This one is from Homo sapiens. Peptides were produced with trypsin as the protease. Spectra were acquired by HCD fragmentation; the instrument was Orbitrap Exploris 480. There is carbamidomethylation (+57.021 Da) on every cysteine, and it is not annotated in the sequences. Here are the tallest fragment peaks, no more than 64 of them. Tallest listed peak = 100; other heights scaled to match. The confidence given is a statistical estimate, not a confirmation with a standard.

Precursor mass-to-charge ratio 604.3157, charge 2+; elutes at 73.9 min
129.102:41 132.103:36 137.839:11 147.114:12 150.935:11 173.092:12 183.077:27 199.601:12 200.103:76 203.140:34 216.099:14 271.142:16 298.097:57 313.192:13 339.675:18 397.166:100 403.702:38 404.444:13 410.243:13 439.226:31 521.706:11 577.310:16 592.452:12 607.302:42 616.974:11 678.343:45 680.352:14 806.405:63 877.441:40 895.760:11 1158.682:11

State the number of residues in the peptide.
Residue count: 11.

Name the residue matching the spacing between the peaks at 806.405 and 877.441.
The residue matching the gap of 71.036 is alanine (A), residue mass 71.037.

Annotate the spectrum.
y1 = 132.103, AQ internal = 200.103, y2 = 203.140, AQA internal = 271.142, b2 = 298.097, b6 2+ = 339.675, b3 = 397.166, b7 2+ = 403.702, PLAQ internal = 410.243, b8 2+ = 439.226, b5 = 607.302, b6 = 678.343, b7 = 806.405, b8 = 877.441

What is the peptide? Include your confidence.
#1 CHVPLAQAQAL, secure